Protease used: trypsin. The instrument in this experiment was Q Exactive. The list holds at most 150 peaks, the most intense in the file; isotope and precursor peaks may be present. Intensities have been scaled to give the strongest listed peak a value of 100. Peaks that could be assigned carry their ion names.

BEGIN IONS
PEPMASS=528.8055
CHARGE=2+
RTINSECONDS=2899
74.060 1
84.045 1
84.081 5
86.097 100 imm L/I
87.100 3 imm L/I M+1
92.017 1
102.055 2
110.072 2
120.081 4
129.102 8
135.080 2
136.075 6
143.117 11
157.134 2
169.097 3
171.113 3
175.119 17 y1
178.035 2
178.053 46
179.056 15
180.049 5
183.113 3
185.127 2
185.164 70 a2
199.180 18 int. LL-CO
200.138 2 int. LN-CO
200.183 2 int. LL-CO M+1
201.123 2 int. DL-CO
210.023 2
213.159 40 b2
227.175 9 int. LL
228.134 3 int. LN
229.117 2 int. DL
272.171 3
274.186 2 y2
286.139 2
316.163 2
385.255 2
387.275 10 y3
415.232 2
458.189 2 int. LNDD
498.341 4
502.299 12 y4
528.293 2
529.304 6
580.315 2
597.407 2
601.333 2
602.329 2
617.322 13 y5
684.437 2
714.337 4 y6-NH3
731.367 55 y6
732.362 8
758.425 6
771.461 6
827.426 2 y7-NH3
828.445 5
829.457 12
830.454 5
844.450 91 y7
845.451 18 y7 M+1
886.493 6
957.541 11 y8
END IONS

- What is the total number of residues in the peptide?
  Number of residues: 9.

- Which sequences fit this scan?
  1. VLLNDDLVR, probability 0.99

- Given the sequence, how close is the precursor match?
  The mass error is -1.0 ppm, as the calculated m/z is 528.8060.

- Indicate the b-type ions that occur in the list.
  b2.

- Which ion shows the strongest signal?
  For m/z 86.097, the assignment is imm L/I: the immonium ion of leucine or isoleucine.

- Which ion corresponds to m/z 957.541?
  The ion observed at m/z 957.541 is y8. It represents the last 8 residues (LLNDDLVR), charge 1+.